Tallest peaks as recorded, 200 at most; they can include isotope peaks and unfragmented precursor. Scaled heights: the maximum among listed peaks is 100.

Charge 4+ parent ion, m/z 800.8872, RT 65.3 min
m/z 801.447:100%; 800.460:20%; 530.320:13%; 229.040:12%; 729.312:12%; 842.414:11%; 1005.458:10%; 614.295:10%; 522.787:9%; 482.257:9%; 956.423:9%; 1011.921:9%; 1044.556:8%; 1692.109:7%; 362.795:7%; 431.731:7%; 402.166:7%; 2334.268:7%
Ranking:
- TTSKPFISVTVQSSTESAQDTYLDSQDHK	60%
Observed mass: 3199.520 Da
Marked peaks: b8^2+ (431.731) | b10-H2O^2+ (522.787) | y5 (614.295) | y6 (729.312) | y7 (842.414) | y17^2+ (956.423) | y8 (1005.458) | y18-NH3^2+ (1011.921) | b10-H2O (1044.556)

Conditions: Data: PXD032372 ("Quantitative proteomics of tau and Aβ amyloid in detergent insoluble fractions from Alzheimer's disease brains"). Sample from Homo sapiens. Sample details: material: frontal cortex; clinical group: Alzheimer's disease. Peptides were generated by digestion with trypsin. MS instrument: Orbitrap Eclipse | fragmentation: HCD.